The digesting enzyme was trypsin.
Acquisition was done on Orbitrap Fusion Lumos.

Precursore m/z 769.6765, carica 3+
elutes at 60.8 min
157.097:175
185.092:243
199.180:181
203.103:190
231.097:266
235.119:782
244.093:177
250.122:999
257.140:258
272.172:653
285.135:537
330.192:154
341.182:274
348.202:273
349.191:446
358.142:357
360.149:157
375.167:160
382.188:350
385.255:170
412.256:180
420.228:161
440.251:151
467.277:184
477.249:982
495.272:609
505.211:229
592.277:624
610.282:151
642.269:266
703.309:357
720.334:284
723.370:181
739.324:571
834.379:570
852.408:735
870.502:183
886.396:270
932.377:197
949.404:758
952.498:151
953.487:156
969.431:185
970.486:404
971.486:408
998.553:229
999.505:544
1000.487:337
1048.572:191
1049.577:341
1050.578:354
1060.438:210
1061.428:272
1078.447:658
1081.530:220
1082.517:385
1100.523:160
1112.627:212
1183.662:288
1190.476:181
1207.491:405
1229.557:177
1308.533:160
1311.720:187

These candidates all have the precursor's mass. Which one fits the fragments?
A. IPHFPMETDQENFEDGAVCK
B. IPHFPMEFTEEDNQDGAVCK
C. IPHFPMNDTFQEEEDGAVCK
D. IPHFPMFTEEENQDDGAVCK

B. The number of matched b and y ions is 9 for A, 17 for B, 8 for C and 14 for D.

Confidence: firm
Ions assigned:
mz,ion
250.122,y2
349.191,y3
420.228,y4
477.249,y5
592.277,y6
720.334,y7
834.379,y8
949.404,y9
1078.447,y10
1207.491,y11
1308.533,y12
348.202,b3
495.272,b4
723.370,b6
852.408,b7
1100.523,b9
1229.557,b10
703.309,y7-NH3
932.377,y9-NH3
1060.438,y10-H2O
1061.428,y10-NH3
330.192,b3-H2O
1082.517,b9-H2O
467.277,a4
203.103,int(TE-CO)
231.097,int(TE)
235.119,int(PH)
244.093,int(QD)
257.140,int(HF-CO)
285.135,int(HF)
358.142,int(PME)
382.188,int(PHF)
505.211,int(FPME)
610.282,int(PHFPM)
739.324,int(PHFPME)